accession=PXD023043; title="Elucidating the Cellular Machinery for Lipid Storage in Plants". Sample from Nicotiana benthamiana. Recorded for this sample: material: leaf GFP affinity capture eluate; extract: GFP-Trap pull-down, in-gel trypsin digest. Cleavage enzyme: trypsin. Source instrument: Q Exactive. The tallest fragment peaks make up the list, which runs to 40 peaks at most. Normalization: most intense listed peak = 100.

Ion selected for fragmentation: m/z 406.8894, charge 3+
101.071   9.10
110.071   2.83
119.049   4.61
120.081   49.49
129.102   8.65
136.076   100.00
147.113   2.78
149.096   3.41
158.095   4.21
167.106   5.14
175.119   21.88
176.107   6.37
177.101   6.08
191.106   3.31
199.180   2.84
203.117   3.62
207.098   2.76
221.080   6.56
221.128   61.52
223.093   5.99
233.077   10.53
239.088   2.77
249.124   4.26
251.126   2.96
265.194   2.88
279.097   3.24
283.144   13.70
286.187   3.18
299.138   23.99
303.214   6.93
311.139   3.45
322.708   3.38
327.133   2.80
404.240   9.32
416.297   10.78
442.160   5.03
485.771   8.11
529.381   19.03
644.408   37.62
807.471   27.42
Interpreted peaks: y1 +R = 175.119 | y2 +K = 303.214 | y3 +L = 416.297 | y4 +L = 529.381 | y4++ = 265.194 | y5 +D = 644.408 | y5++ = 322.708 | y6 +Y = 807.471 | y6++ = 404.240 | y7++ +Y = 485.771 | b2 +TF = 249.124 | y2-NH3 = 286.187 | a2 = 221.128 | internal YD = 279.097 | internal FY-CO = 283.144 | internal YY-CO = 299.138 | internal FY = 311.139 | internal YY = 327.133 | internal YYD = 442.160 | immonium F = 120.081 | immonium Y = 136.076
Matches:
  TFYYDLLKR | 99%
Modified residues: none
Molecular formula: C59H87N13O15
Mass error: +1.6 ppm
Share of listed intensity explained: 82%
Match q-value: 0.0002
Measured neutral mass: 1217.646 Da